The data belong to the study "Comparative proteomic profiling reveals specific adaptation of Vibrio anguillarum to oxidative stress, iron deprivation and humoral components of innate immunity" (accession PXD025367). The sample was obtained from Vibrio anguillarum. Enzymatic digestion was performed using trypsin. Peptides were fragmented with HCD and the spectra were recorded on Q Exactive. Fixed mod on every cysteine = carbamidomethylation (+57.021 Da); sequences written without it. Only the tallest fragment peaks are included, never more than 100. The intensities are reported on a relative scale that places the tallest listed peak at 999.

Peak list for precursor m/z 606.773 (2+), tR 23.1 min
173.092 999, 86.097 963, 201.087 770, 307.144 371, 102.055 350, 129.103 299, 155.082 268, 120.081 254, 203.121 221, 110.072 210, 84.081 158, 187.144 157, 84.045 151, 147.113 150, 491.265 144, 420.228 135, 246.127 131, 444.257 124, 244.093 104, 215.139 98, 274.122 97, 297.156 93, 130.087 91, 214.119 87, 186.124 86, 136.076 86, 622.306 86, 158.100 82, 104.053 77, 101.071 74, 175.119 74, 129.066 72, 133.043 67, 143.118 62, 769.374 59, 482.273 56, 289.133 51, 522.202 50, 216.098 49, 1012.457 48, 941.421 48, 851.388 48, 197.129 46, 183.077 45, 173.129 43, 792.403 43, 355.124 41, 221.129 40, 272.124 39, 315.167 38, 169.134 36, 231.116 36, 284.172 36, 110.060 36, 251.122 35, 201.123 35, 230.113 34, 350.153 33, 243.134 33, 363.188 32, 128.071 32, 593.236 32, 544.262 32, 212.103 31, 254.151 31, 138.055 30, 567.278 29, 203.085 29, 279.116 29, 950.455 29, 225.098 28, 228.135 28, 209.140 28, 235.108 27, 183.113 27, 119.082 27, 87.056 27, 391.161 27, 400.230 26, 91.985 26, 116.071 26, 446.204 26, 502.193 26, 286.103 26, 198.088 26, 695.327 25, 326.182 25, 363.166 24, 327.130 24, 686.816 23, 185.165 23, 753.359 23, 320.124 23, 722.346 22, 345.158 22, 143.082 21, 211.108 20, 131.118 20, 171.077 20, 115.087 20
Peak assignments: y1 +K = 147.113, y2 +C = 307.144, y3 +L = 420.228, y4 +A = 491.265, y5 +M = 622.306, y6 +F = 769.374, y8 +GD = 941.421, y9 +A = 1012.457, b2 +AE = 201.087, b3 +A = 272.124, y1-H2O = 129.103, y1-NH3 = 130.087, y2-H2O = 289.133, b2-H2O = 183.077, a2 = 173.092, internal AG-CO = 101.071, internal AG = 129.066, internal MA = 203.085, internal AGD = 244.093, internal LC-CO = 246.127, internal FM-CO = 251.122, internal LC = 274.122, internal FM = 279.116, internal GDF = 320.124, internal ALC = 345.158, internal FMA = 350.153, internal AGDF = 391.161, imm E-H2O = 84.045, imm K-NH3 = 84.081, imm L/I = 86.097, imm E = 102.055, imm M = 104.053, imm F = 120.081, imm C(cam) = 133.043
Proposed sequence: AEAGDFMALCK
Conf.: 0.99
Molecular formula: C51H81N13O17S2 | Calculated mass: 1211.5315 Da | Intensity explained: 65% | Species: Vibrio anguillarum | Precursor neutral mass: 1211.531 Da